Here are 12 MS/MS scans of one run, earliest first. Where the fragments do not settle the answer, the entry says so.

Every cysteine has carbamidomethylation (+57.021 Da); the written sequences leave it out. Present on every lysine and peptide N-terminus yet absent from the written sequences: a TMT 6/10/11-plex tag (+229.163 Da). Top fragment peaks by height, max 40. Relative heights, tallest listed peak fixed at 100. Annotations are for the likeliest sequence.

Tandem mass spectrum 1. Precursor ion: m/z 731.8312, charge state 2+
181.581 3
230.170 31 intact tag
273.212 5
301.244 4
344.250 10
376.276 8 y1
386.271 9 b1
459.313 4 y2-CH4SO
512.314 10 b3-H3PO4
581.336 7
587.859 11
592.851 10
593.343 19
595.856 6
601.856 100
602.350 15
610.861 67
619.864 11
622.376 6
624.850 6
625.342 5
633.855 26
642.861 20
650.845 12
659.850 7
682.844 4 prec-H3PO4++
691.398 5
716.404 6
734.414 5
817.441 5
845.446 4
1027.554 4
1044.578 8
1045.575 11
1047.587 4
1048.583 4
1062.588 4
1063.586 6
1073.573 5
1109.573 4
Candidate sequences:
1. RGS[+79.9663]SY[+79.9663]M[+15.9949]K: 40%
2. RGSS[+79.9663]Y[+79.9663]M[+15.9949]K: 30%
3. RGS[+79.9663]S[+79.9663]YM[+15.9949]K: 15%
Observed mass: 1461.648 Da

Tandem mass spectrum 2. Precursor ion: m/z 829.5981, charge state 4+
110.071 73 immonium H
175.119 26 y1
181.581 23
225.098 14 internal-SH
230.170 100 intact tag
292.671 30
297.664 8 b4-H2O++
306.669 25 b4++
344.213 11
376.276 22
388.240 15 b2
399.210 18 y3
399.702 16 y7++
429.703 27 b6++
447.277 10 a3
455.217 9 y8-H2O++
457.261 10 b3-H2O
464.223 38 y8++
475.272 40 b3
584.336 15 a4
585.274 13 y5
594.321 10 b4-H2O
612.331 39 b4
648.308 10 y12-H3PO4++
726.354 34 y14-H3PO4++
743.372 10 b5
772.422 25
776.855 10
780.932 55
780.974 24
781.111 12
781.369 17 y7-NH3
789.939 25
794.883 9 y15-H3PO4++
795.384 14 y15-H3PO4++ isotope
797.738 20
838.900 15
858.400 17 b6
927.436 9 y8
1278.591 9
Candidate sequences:
1. GTSHMDSSSNQTS[+79.9663]HGVIS[+79.9663]ADEGRGEHSR: 20%
2. GTSHMDS[+79.9663]SSNQTSHGVIS[+79.9663]ADEGRGEHSR: 20%
3. GTSHMDSSS[+79.9663]NQTSHGVIS[+79.9663]ADEGRGEHSR: 20%
4. GTSHMDSS[+79.9663]SNQTSHGVIS[+79.9663]ADEGRGEHSR: 15%
5. another sequence or form: 25%
Observed mass: 3314.363 Da

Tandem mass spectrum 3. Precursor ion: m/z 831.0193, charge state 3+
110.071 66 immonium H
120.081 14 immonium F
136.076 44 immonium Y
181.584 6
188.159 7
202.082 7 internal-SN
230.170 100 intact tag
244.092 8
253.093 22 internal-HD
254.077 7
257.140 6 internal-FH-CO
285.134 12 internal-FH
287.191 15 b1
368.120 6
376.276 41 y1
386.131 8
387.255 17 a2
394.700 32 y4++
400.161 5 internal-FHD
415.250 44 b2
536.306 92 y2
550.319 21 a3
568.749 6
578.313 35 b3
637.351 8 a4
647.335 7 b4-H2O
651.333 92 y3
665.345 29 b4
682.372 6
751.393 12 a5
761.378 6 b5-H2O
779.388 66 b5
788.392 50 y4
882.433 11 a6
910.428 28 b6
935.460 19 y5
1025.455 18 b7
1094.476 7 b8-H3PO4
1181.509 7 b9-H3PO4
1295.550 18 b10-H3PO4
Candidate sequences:
1. GQYSNMDS[+79.9663]SNYFHDCK: 55%
2. GQYSNMDSS[+79.9663]NYFHDCK: 35%
3. GQYSNMDSSNY[+79.9663]FHDCK: 5%
Observed mass: 2490.036 Da

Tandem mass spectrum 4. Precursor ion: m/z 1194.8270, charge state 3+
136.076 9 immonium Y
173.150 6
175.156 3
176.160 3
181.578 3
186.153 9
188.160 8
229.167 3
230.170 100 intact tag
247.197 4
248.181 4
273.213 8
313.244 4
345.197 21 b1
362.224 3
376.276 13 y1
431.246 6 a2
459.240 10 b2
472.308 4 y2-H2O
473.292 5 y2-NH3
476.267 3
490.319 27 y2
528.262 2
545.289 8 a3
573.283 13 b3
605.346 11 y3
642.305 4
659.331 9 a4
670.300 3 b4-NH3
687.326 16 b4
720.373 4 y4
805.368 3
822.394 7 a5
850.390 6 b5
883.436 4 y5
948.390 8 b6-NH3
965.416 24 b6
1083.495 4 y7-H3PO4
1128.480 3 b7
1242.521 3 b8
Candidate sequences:
1. DNNNYDYNENS[+79.9663]YDKNS[+79.9663]MYDDNK: 55%
2. DNNNYDYNENSY[+79.9663]DKNS[+79.9663]MYDDNK: 35%
3. DNNNYDYNENS[+79.9663]Y[+79.9663]DKNSMYDDNK: 5%
Observed mass: 3581.459 Da

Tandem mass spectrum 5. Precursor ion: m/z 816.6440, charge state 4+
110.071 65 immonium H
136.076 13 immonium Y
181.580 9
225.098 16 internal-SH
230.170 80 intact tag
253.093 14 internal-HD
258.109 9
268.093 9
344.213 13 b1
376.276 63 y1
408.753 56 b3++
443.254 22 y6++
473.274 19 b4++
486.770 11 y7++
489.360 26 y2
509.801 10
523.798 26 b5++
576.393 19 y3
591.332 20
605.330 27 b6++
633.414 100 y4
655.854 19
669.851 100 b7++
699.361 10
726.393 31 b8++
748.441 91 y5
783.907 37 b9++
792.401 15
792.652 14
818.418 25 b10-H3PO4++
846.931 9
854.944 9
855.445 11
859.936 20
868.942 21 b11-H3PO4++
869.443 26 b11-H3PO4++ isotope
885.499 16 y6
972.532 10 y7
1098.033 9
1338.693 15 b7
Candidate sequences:
1. NKDETYEIDS[+79.9663]TVENDSHDGSLK: 85%
2. NKDETYEIDST[+79.9663]VENDSHDGSLK: 10%
Share of listed intensity explained: 84%
Bonds covered: 15 of 21
Observed mass: 3262.547 Da

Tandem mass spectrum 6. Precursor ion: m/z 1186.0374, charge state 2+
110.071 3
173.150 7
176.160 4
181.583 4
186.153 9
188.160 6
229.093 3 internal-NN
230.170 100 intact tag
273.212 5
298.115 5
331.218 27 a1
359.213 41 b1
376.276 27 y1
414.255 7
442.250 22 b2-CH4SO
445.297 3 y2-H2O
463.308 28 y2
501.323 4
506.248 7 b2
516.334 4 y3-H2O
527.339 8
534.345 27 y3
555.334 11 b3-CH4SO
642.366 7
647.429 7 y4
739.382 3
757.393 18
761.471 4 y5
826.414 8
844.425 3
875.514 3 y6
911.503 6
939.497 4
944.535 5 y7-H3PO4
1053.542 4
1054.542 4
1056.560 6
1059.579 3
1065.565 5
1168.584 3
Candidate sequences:
1. EM[+15.9949]LS[+79.9663]DSLNNS[+79.9663]NNIASK: 70%
2. EM[+15.9949]LSDS[+79.9663]LNNS[+79.9663]NNIASK: 15%
3. EM[+15.9949]LS[+79.9663]DS[+79.9663]LNNSNNIASK: 10%
Observed mass: 2370.060 Da

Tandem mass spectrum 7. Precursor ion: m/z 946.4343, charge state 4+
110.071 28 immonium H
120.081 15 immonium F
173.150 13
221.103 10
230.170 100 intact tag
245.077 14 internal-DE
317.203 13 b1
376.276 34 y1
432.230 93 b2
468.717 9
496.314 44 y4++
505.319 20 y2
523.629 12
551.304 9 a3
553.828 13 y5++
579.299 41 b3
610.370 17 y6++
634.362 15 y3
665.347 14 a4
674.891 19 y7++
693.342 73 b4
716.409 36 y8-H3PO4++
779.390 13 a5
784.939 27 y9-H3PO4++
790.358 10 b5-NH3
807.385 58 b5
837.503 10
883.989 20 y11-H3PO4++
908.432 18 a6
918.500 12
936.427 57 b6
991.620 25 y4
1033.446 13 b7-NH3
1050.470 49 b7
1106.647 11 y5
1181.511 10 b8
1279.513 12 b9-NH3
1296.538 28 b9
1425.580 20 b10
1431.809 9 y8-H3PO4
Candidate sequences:
1. SDFNNENMDELNVS[+79.9663]PTHT[+79.9663]EIDKEEK: 98%
Share of listed intensity explained: 94%
Bonds covered: 17 of 24
Observed mass: 3781.708 Da

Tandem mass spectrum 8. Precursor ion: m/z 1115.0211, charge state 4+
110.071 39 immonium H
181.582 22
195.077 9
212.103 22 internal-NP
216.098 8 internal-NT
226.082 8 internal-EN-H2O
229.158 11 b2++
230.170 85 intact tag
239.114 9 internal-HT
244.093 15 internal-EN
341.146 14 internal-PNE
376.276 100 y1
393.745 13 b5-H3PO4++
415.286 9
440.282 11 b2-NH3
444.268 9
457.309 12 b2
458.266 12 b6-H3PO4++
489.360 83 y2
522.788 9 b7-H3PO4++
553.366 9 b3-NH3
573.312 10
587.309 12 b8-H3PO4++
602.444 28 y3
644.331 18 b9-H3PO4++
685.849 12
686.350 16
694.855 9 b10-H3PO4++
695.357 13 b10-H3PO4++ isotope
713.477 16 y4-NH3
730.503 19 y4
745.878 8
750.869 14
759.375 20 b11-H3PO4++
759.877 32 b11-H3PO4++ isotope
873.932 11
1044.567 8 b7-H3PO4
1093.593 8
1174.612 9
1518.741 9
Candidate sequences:
1. ARIFS[+79.9663]EEENTEVESAENNHTNSLNPNESCDQIIK: 90%
Share of listed intensity explained: 81%
Bonds covered: 5 of 33
Observed mass: 4456.055 Da

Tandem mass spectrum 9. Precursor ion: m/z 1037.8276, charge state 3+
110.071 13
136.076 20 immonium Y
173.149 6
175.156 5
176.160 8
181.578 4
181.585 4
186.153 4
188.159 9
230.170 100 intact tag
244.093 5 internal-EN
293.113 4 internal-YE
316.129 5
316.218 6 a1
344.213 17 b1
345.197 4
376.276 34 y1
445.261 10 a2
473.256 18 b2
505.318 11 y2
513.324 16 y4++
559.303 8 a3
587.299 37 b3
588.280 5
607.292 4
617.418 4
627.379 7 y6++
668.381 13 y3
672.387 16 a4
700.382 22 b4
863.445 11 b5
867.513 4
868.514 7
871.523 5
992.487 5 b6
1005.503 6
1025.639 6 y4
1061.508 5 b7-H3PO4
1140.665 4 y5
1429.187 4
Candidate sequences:
1. NENIYES[+79.9663]YEEYDIDKYEK: 65%
2. NENIYESYEEY[+79.9663]DIDKYEK: 20%
3. NENIYESY[+79.9663]EEYDIDKYEK: 15%
Observed mass: 3110.461 Da

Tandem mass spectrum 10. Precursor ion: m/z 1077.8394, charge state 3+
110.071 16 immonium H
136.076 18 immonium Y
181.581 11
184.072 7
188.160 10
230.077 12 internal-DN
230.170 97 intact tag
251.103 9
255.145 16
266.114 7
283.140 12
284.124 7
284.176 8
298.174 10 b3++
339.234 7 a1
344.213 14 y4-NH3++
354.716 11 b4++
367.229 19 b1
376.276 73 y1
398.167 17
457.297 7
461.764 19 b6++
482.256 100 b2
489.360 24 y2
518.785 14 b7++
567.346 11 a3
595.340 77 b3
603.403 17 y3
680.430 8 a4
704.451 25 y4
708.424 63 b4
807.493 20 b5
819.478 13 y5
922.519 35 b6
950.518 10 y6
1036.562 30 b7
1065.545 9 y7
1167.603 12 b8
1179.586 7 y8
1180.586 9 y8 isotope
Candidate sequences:
1. HDIIVDNMVNS[+79.9663]VDYQNDMDTNIK: 85%
2. HDIIVDNMVNSVDY[+79.9663]QNDMDTNIK: 15%
Share of listed intensity explained: 88%
Bonds covered: 16 of 22
Observed mass: 3230.496 Da

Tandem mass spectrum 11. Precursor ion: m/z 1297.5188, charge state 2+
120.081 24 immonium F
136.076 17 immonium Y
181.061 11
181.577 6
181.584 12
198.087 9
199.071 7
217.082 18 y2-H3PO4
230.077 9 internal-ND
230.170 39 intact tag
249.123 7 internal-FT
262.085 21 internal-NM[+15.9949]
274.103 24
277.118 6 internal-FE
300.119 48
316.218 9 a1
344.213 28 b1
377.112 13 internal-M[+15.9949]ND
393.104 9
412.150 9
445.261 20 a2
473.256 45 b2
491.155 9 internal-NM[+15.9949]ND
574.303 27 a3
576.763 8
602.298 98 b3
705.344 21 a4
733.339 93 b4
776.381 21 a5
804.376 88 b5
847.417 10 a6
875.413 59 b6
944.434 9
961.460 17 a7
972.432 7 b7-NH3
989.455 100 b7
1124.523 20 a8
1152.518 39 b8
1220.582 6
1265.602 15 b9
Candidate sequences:
1. NEEMAANYLFENM[+15.9949]NDFTS[+79.9663]E: 85%
2. NEEMAANYLFENM[+15.9949]NDFT[+79.9663]SE: 15%
Share of listed intensity explained: 85%
Bonds covered: 9 of 18
Observed mass: 2593.023 Da

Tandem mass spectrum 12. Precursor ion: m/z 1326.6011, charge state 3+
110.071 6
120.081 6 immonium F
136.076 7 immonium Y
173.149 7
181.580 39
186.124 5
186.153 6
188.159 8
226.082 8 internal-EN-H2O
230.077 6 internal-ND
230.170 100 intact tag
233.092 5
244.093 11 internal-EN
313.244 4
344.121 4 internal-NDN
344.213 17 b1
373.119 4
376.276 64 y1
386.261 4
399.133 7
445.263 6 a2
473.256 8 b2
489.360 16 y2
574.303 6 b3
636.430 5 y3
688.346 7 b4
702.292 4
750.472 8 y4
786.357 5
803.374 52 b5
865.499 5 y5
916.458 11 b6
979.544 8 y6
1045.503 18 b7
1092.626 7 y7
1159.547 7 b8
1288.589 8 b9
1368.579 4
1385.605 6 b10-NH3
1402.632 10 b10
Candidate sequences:
1. NETNDLENENVVTS[+79.9663]MDVS[+79.9663]YENVLNDNFIK: 25%
2. NETNDLENENVVT[+79.9663]SMDVS[+79.9663]YENVLNDNFIK: 15%
3. NETNDLENENVVT[+79.9663]S[+79.9663]MDVSYENVLNDNFIK: 15%
4. NETNDLENENVVTS[+79.9663]MDVSY[+79.9663]ENVLNDNFIK: 15%
5. another sequence or form: 30%
Observed mass: 3976.781 Da

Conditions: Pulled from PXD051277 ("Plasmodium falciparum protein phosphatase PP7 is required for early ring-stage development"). Source organism: Plasmodium falciparum 3D7. Peptides were produced with trypsin as the protease. Instrument: Orbitrap Eclipse, HCD.